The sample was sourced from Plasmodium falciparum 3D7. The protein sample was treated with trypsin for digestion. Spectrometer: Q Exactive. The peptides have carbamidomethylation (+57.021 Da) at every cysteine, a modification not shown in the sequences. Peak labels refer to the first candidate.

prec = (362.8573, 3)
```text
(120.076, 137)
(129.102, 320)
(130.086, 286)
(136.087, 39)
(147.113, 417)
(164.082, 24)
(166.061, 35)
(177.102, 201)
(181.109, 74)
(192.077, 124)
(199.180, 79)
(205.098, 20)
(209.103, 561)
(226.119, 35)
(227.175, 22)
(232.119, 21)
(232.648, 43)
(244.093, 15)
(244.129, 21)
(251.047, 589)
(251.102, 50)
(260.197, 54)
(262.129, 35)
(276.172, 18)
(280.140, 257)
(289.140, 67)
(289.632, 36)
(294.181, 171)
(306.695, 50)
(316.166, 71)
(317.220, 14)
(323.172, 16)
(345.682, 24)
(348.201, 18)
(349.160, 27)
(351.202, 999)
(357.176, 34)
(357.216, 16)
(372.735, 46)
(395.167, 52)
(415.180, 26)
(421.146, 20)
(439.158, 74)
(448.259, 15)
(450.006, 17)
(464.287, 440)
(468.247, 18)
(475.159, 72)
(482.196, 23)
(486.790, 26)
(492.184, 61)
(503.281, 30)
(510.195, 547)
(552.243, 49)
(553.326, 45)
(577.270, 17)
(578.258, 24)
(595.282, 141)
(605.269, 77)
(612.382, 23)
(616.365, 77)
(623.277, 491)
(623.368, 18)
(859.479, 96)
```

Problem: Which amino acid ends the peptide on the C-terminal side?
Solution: K (lysine).

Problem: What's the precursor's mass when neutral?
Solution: The value is 1085.550 Da, the product of (m/z − 1.00728) and 3.

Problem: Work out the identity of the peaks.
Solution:
129.10 → y1-18
130.09 → y1-17
147.11 → y1
177.10 → GF-28 internal
181.11 → a2
199.18 → LI-28 internal
205.10 → GF internal
209.10 → b2
227.18 → LI internal
232.65 → y4^2
262.13 → b3-18
276.17 → y2-18
280.14 → b3
294.18 → y2
351.20 → y3
395.17 → b4
415.18 → AN(deam)DL internal
439.16 → HAN(deam)D internal
464.29 → y4
482.20 → a5
492.18 → b5-18
510.20 → b5
595.28 → a6
605.27 → b6-18
623.28 → b6

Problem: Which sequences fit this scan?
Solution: AHAN(deam)DLIGFK
Confidence in the match: 0.99

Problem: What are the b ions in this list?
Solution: b2, b3, b4, b5 and b6.